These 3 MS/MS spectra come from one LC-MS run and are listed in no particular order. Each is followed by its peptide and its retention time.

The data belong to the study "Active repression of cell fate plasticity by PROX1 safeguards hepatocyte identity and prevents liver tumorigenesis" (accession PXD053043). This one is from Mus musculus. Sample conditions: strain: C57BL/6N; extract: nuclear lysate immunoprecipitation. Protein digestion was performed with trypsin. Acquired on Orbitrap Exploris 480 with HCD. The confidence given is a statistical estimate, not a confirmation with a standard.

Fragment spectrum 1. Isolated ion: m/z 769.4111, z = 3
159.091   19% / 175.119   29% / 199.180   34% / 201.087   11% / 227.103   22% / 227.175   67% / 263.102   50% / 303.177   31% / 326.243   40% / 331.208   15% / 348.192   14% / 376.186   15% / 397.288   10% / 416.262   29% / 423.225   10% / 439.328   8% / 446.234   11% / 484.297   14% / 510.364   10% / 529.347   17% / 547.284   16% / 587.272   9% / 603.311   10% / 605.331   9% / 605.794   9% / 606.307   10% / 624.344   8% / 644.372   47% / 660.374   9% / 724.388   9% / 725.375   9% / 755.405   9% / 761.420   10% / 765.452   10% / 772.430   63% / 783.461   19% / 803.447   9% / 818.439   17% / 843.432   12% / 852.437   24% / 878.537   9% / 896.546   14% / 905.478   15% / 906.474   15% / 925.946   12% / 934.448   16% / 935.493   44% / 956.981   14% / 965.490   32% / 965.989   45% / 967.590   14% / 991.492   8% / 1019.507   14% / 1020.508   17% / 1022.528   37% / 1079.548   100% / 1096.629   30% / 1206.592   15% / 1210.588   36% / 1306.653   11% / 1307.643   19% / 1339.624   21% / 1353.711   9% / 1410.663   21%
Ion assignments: 175.12 (y_1), 303.18 (y_2), 416.26 (y_3), 529.35 (y_4), 644.37 (y_5), 772.43 (y_6), 935.49 (y_7), 1022.53 (y_8), 1079.55 (y_9), 1210.59 (y_10), 605.79 (y_10^2), 1339.62 (y_11), 1410.66 (y_12), 934.45 (y_17^2), 227.18 (b_2), 326.24 (b_3), 439.33 (b_4), 510.36 (b_5), 783.46 (b_8), 896.55 (b_9), 967.59 (b_10), 1096.63 (b_11), 755.41 (y_6-NH3), 765.45 (b_8-H2O), 878.54 (b_9-H2O), 1353.71 (b_14-H2O), 199.18 (a_2), 201.09 (int AE)
Hits:
#1 ILVLAN[Deamidated]GTIAEMGSYQDLLQR 95%
Elution time: 45.5 minutes

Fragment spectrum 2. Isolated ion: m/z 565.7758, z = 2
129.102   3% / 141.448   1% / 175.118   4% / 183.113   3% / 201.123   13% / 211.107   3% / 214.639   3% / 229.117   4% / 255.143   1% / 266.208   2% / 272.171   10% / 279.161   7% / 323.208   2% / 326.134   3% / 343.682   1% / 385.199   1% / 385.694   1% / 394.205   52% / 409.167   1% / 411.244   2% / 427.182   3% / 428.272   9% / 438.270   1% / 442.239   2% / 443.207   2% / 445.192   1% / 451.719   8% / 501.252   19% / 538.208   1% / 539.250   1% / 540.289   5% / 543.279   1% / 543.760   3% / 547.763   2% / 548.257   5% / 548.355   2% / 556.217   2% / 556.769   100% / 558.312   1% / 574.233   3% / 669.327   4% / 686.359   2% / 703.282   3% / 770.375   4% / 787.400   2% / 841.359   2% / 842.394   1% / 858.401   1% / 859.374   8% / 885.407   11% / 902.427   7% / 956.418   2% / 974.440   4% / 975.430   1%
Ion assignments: 175.12 (y_1), 272.17 (y_2), 428.27 (y_3), 279.16 (y_4^2), 686.36 (y_5), 343.68 (y_5^2), 787.40 (y_6), 394.21 (y_6^2), 902.43 (y_7), 451.72 (y_7^2), 501.25 (y_8^2), 229.12 (b_2), 445.19 (b_4), 574.23 (b_5), 703.28 (b_6), 859.37 (b_7), 255.14 (y_2-NH3), 411.24 (y_3-NH3), 540.29 (y_4-NH3), 669.33 (y_5-NH3), 770.38 (y_6-NH3), 385.20 (y_6-H2O^2), 385.69 (y_6-NH3^2), 885.41 (y_7-NH3), 443.21 (y_7-NH3^2), 211.11 (b_2-H2O), 326.13 (b_3-H2O), 427.18 (b_4-H2O), 556.22 (b_5-H2O), 841.36 (b_7-H2O), 201.12 (a_2), 556.77 (precursor-H2O^2)
Hits:
#1 EVDTEERPR 99%
Elution time: 13.5 minutes

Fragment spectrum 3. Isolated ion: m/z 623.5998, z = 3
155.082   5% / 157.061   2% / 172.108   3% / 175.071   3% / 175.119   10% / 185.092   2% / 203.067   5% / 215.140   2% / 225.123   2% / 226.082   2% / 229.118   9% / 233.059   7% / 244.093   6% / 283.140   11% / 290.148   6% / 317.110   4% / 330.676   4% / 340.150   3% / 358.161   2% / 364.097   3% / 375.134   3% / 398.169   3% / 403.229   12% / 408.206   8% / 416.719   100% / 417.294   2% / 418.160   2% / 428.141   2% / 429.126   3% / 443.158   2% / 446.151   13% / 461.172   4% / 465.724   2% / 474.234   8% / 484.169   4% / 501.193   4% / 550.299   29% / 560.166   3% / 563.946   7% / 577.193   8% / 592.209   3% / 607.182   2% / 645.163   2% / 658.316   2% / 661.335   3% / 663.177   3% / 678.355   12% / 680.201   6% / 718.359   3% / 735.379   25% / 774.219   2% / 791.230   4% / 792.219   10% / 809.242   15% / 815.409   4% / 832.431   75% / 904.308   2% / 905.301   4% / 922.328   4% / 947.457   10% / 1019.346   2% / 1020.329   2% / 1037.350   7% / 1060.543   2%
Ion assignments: 175.12 (y_1), 290.15 (y_2), 403.23 (y_3), 550.30 (y_4), 678.36 (y_5), 735.38 (y_6), 832.43 (y_7), 416.72 (y_7^2), 947.46 (y_8), 474.23 (y_8^2), 1060.54 (y_9), 203.07 (b_2), 317.11 (b_3), 446.15 (b_4), 577.19 (b_5), 680.20 (b_6), 809.24 (b_7), 922.33 (b_8), 1037.35 (b_9), 661.34 (y_5-NH3), 330.68 (y_5-H2O^2), 718.36 (y_6-NH3), 815.41 (y_7-NH3), 408.21 (y_7-NH3^2), 465.72 (y_8-NH3^2), 428.14 (b_4-H2O), 429.13 (b_4-NH3), 560.17 (b_5-NH3), 663.18 (b_6-NH3), 791.23 (b_7-H2O), 792.22 (b_7-NH3), 905.30 (b_8-NH3), 1019.35 (b_9-H2O), 1020.33 (b_9-NH3), 175.07 (a_2), 418.16 (a_4), 155.08 (int PG), 226.08 (int NE-H2O), 229.12 (int LD), 233.06 (int CE), 244.09 (int NE), 283.14 (int PGQ), 340.15 (int ELD-H2O), 358.16 (int ELD), 364.10 (int EMC), 375.13 (int NEM), 398.17 (int DPGQ), 461.17 (int CELD), 658.32 (int PGQFID)
Hits:
#1 SDNEMCELDPGQFIDR 99%
Elution time: 37.7 minutes